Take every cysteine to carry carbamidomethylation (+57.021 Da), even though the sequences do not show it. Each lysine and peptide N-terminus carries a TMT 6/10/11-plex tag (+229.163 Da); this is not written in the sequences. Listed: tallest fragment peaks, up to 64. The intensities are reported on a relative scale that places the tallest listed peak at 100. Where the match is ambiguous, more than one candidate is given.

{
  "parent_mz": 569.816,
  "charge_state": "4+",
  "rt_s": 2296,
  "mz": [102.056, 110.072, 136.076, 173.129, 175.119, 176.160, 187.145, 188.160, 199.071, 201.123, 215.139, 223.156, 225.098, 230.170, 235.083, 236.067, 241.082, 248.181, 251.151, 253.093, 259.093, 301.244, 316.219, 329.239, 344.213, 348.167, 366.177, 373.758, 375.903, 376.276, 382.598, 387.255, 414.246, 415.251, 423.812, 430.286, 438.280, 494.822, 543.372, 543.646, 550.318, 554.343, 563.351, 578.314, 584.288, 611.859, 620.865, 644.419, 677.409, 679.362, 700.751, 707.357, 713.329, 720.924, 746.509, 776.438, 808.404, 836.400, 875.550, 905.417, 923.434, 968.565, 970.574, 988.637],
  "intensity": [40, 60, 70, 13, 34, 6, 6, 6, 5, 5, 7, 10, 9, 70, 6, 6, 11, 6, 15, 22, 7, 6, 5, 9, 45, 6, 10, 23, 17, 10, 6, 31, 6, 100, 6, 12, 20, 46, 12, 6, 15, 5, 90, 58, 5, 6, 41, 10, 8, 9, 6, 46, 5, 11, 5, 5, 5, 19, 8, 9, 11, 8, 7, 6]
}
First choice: NAYEESLDHLETLKR
Match confidence: firm, 99%
Share of listed intensity explained: 87% | From protein: Myosin-1 (Myh1, Q5SX40) | Protein's organism: Mus musculus
Fragment assignments: 175.119 (y1); 746.509 (y4); 373.758 (y4++); 875.550 (y5); 438.280 (y5++); 988.637 (y6); 494.822 (y6++); 563.351 (y7++); 375.903 (y7+++); 620.865 (y8++); 414.246 (y8+++); 677.409 (y9++); 720.924 (y10++); 344.213 (b1); 415.251 (b2); 578.314 (b3); 707.357 (b4); 836.400 (b5); 923.434 (b6); 554.343 (y7-H2O++); 611.859 (y8-H2O++); 776.438 (y11-H2O++); 905.417 (b6-H2O); 316.219 (a1); 387.255 (a2); 550.318 (a3); 679.362 (a4); 808.404 (a5); 173.129 (int. SL-CO); 187.145 (int. TL-CO); 201.123 (int. SL); 215.139 (int. TL); 223.156 (int. HL-CO); 225.098 (int. DH-CO); 241.082 (int. EE-H2O); 251.151 (int. HL); 253.093 (int. DH); 259.093 (int. EE); 366.177 (int. LDH); 102.056 (imm(E)); 110.072 (imm(H)); 136.076 (imm(Y)); 230.170 (cleaved tag)

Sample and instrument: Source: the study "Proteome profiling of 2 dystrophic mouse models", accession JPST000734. Sample organism: Mus musculus. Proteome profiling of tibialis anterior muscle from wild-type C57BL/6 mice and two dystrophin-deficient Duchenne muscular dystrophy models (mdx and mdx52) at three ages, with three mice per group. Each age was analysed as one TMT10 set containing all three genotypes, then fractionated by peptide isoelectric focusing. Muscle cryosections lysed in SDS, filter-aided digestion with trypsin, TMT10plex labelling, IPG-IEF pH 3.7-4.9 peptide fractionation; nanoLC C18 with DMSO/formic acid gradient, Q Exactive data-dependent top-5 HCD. The sample: strain: C57BL/6 background; material: tibialis anterior muscle; health: mixed: healthy and Duchenne muscular dystrophy models; time: 80 weeks of age; multiplexed genotypes: wild type, mdx, mdx52 (3 mice each); fraction: IEF fraction 72. Proteins were digested with trypsin. Peptides were fragmented with HCD and the spectra were recorded on Q Exactive.